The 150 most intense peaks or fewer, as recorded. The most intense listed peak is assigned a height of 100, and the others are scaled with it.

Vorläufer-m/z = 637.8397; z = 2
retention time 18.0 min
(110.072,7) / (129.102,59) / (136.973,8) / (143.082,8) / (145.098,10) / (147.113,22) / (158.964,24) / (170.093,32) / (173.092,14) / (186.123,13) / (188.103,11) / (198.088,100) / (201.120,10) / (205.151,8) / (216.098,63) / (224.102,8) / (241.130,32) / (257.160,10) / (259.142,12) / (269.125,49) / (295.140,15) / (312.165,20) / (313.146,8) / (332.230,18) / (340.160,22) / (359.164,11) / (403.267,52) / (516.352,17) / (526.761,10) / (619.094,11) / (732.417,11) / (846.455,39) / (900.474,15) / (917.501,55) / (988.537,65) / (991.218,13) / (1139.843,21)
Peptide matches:
1. GGTAAANTDLAGKK	0.99
Modifications: none | Formula: C52H91N17O20 | Matched intensity: 72% | Bond coverage: 9 of 13 | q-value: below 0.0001 | Precursor neutral mass: 1273.665 Da
Fragment ions: b3-H2O (198.09), y10 (988.54), b3 (216.10), y1-H2O (129.10), y9 (917.50), y4 (403.27), b4-H2O (269.13), y8 (846.46), y1 (147.11), b5-H2O (340.16), y3 (332.23), y5 (516.35), y9-NH3 (900.47), int. TA (173.09), int. GK (186.12), y7 (732.42), a3 (188.10), int. TA-CO (145.10), int. AGK (257.16), int. AA (143.08)

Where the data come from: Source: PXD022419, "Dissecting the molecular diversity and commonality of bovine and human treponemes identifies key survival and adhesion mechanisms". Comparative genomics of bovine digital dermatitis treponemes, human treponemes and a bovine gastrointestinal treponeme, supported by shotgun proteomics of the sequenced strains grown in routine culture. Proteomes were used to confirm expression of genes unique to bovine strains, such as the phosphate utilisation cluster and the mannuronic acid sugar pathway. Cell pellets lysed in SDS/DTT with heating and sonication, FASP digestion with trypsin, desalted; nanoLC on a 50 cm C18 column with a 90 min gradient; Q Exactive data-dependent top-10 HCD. Sample details: material: cell pellet. Proteolysis was carried out with trypsin. Instrument | Q Exactive.